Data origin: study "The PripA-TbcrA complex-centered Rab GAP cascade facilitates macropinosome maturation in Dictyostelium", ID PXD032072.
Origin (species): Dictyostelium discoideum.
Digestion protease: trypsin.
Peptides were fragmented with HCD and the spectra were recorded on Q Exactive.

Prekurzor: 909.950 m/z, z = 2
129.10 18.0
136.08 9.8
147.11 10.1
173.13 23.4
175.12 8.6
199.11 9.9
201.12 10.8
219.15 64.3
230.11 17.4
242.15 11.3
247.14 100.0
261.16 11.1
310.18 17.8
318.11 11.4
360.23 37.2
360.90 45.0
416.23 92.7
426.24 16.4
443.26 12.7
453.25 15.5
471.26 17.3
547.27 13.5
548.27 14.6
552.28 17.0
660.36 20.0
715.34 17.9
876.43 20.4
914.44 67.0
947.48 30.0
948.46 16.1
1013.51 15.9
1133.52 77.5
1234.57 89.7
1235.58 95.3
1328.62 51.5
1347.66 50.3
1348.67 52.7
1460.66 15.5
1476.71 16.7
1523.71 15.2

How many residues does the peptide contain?
The peptide is 16 residues long.

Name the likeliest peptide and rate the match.
VFIMGEEVAQYNGAYK (confidence 0.99)

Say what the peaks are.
{"y(1)": 147.11, "y(2)": 310.18, "y(5)": 552.28, "y(6)": 715.34, "y(8)": 914.44, "y(9)": 1013.51, "y(12)": 1328.62, "b(2)": 247.14, "b(3)": 360.23, "y(1)-H2O": 129.10, "a(2)": 219.15, "internal MGE": 318.11, "Y immonium": 136.08}

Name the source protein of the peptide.
Pyruvate dehydrogenase E1 component subunit beta, mitochondrial (pdhB, Q86HX0), residues 49 to 64.